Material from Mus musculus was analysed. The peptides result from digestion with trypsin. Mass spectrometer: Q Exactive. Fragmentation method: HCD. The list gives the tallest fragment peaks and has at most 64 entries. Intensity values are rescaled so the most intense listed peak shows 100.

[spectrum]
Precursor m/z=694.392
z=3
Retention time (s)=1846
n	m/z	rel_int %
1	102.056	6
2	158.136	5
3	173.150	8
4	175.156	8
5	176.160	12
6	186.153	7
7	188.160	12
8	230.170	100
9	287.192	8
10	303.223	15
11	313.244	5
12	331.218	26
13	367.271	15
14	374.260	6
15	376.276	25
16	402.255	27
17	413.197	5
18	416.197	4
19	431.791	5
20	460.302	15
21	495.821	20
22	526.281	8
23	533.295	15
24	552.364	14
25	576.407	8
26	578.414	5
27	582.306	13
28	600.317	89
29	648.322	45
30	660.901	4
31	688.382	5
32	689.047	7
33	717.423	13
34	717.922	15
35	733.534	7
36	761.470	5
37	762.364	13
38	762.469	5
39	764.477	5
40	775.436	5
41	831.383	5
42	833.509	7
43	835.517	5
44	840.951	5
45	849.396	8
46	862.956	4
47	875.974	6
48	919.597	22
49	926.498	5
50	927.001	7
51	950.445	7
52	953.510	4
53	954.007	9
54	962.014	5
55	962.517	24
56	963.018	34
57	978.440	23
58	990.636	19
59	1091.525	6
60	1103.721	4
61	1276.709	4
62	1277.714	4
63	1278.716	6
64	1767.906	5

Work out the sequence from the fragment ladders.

Given a precursor m/z of 694.392 and a charge of 3+, the neutral mass equals 2080.154 Da.

From the C-terminus, the y series, with water plus one proton (19.018) as its origin:
y1 376.276: +357.258 = K(+229.16)
y2 733.534: +357.258 = K(+229.16)
y? 919.597: +186.063 = a gap that could be W, or A + D, or E + G
y? 990.636: +71.039 = A
y? 1103.721: +113.085 = L/I
The whole peptide (MH+) lies 977.44 above the last y ion, matching unidentified residues

Series: b; read from: N-terminus; start: a proton (1.007):
b1 331.218: +330.211 = T with the terminal +229.16
b2 402.255: +71.037 = A
b3 533.295: +131.040 = M
b4 648.322: +115.027 = D
b5 762.364: +114.042 = N
b6 849.396: +87.032 = S
b7 978.440: +129.044 = E
b8 1091.525: +113.085 = L/I

Together the steps give (+229.16)-TAMDNSELA(186.063 Da)K(+229.16)K(+229.16), with each open stretch written as its mass. L stands for leucine or isoleucine, which have the same mass.

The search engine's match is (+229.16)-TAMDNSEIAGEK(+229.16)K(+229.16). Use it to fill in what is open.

186.063 Da is GE, whose residues add up to 186.064.
The whole peptide comes to 2080.144 Da, against 2080.154 measured.

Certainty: very strong
Interpreted peaks: [(230.17, "tag ion"), (648.32, "b4"), (402.26, "b2"), (331.22, "b1"), (376.28, "y1"), (978.44, "b7"), (919.60, "y4"), (495.82, "y5 2+"), (990.64, "y5"), (367.27, "y2 2+"), (303.22, "a1"), (460.30, "y4 2+"), (533.30, "b3"), (717.92, "y9 2+ isotope"), (552.36, "y6 2+"), (762.36, "b5"), (717.42, "y9 2+"), (849.40, "b6"), (733.53, "y2"), (950.45, "a7"), (1091.53, "b8"), (102.06, "E immonium"), (875.97, "y12 2+"), (374.26, "a2"), (831.38, "b6-H2O"), (431.79, "y3 2+"), (688.38, "p-H2O 3+"), (1103.72, "y6")]